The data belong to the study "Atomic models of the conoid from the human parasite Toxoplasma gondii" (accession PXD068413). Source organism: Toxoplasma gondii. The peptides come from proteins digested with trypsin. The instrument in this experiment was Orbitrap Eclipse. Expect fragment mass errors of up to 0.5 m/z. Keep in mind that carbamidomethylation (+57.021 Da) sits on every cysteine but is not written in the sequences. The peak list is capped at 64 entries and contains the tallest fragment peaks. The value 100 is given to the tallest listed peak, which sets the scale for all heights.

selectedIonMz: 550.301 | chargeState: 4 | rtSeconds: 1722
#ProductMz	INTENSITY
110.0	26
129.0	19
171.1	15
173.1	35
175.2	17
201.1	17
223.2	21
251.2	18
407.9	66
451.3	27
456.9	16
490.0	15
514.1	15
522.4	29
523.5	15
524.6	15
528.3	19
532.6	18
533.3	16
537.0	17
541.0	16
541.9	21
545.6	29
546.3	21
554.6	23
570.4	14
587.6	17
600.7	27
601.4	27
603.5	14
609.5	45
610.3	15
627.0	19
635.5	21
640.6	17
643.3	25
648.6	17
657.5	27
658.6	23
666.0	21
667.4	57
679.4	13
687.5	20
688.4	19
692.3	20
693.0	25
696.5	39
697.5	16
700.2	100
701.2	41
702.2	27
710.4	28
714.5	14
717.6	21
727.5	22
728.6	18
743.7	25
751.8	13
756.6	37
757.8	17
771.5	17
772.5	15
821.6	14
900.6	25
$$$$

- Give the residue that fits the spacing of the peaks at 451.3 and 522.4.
  Here the gap is 71.1, a match for alanine (A) with its residue mass of 71.0.

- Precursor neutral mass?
  First m/z − 1.00728, then × 4: 2197.175 Da.

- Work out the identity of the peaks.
    175.2 y1 +R
  451.3 y3 +YI
  522.4 y4 +A
  696.5 y6 +SS
  667.4 y19^3
  532.6 b10^2
  666.0 b13^2 +PGL
  679.4 y6-NH3
  609.5 y5 or b12^2
  697.5 y6 M+1

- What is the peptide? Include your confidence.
  QAASRPARPQPGLATSSAYIR
Match confidence: very high, 99%